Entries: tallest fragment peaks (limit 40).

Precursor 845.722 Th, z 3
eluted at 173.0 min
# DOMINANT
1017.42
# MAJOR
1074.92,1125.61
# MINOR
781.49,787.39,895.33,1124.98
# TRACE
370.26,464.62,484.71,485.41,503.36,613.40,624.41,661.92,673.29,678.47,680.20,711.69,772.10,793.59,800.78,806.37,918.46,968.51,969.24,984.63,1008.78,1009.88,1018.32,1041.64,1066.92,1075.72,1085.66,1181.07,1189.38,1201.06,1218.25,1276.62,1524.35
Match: TGQTDPFLGMMMALGGGMDFDSKK (confidence 99%)
Modifications: none | Backbone bonds with an ion: 6 of 23 | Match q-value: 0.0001 | Protein's organism: Bos taurus | Neutral mass: 2534.144 Da
Fragment ions:
- 503.36: b_5
- 678.47: y_19 3+
- 787.39: y_22-H2O 3+ or y_22-NH3 3+
- 895.33: y_17 2+
- 1017.42: y_19 2+
- 1041.64: y_10
- 1074.92: y_20 2+
- 1124.98: y_21 2+
- 1189.38: y_22 2+

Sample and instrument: Organism(s): Bos taurus. Experimental condition: material: brain cortex; health: healthy; treatment: aged (16-24 years). Digestion of the proteins employed trypsin. MS/MS on LTQ Orbitrap, fragmentation by CID. MS2 resolution: low (0.5 m/z tolerance).